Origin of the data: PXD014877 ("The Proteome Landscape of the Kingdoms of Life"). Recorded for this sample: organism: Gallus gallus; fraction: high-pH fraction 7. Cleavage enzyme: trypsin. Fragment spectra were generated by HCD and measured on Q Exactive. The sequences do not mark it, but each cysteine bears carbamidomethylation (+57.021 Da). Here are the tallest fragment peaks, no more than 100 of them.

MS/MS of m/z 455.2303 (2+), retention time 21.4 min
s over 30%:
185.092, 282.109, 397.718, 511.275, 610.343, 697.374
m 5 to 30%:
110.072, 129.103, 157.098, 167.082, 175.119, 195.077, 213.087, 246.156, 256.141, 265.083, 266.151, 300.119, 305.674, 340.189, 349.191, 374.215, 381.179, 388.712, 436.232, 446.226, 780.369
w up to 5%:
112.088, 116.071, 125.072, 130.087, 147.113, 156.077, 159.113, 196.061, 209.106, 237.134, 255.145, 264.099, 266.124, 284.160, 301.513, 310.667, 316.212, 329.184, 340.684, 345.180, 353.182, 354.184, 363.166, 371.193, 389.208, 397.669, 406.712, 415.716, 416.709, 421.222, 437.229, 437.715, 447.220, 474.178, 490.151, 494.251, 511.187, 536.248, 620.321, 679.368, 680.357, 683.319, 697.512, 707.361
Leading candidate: DPSVHQAR
P(correct): 99%
Not ruled out: -
Formula: C37H60N14O13
Theoretical neutral mass: 908.4464 Da
Intensity explained: 84%
Bond coverage: 7 of 7
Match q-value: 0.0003
Stretches of unproven order: none
Annotated peaks:
397.72: y7^2+
511.28: y4
697.37: y6
185.09: a2
610.34: y5
282.11: b3-H2O
374.22: y3
256.14: y4^2+
349.19: y6^2+
300.12: b3
110.07: imm H
175.12: y1
213.09: b2
305.67: y5^2+
246.16: y2
388.71: y7-H2O^2+
436.23: int(VHQA)
340.19: y6-H2O^2+
446.23: prec-H2O^2+
266.15: int(PSV-H2O)
381.18: b4-H2O
195.08: b2-H2O
494.25: y4-NH3
679.37: y6-H2O
389.21: y7-NH3^2+
266.12: int(HQ)
284.16: int(PSV)
237.13: int(VH)
536.25: b5
112.09: imm R-NH3
421.22: int(PSVH)